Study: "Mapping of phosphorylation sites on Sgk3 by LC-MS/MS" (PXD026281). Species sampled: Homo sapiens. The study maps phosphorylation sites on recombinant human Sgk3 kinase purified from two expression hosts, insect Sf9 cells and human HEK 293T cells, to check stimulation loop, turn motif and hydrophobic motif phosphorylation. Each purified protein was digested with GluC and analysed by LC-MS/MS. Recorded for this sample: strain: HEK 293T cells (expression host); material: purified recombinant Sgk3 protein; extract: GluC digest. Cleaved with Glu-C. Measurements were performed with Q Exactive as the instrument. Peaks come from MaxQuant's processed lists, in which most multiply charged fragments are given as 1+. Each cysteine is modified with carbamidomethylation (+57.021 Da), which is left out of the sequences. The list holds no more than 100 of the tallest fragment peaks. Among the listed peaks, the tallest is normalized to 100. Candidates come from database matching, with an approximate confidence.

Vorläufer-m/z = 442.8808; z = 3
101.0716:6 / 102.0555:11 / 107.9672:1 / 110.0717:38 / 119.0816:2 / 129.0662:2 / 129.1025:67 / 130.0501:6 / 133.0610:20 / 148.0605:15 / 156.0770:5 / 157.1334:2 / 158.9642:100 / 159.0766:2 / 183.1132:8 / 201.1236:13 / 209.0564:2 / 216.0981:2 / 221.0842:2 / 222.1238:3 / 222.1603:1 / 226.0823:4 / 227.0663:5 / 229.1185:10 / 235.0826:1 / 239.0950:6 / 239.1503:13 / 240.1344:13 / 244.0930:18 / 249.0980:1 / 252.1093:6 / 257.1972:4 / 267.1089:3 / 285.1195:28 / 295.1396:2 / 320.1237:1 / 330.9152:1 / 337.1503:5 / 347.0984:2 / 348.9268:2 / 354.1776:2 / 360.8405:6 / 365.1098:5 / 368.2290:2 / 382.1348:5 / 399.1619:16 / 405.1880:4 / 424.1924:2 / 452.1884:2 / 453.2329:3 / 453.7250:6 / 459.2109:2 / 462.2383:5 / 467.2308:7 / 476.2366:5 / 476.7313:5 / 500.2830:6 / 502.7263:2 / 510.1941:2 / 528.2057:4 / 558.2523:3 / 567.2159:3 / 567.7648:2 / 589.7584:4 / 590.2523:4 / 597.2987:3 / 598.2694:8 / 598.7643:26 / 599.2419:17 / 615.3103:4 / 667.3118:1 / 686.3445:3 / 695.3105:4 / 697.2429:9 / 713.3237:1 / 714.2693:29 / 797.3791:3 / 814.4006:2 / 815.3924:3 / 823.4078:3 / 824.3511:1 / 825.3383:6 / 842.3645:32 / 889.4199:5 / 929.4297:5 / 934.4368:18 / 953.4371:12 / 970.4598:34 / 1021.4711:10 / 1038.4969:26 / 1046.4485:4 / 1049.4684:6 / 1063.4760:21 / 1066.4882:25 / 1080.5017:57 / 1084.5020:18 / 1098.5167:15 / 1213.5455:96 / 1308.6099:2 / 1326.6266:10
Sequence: IDQKKDAENHE
Match confidence: near certain
Close rivals: none in contention
Mods: none; Elemental formula: C54H87N17O22; Monoisotopic mass: 1325.6212 Da; Mass error: -0.4 ppm; Bonds covered: 10 of 10; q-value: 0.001; Protein match: Nuclear migration protein nudC (NUDC, Q9Y266); Location: 119-129; Protein's organism: Homo sapiens; Precursor neutral mass: 1325.621 Da
Matched peaks: 1213.5455 y10, 1080.5017 y9-H2O, 110.0717 imm. H, 970.4598 y8, 842.3645 y7, 714.2693 y6, 285.1195 y2, 598.7643 y10-NH3++, 244.0930 int. DQ, 599.2419 y5, 399.1619 y3, 1098.5167 y9, 148.0605 y1, 201.1236 a2, 953.4371 y8-NH3, 102.0555 imm. E, 1326.6266 p, 229.1185 b2, 697.2429 y6-NH3, 598.2694 y10-H2O++, 825.3383 y7-NH3, 500.2830 int. DQKK, 130.0501 y1-H2O, 252.1093 int. NH, 101.0716 imm. Q, 382.1348 y3-NH3, 476.7313 y8-H2O++, 405.1880 y10+++, 528.2057 y4, 257.1972 int. KK, 267.1089 y2-H2O, 510.1941 y4-H2O, 452.1884 int. AENH, 216.0981 int. DQ-CO, 824.3511 y7-H2O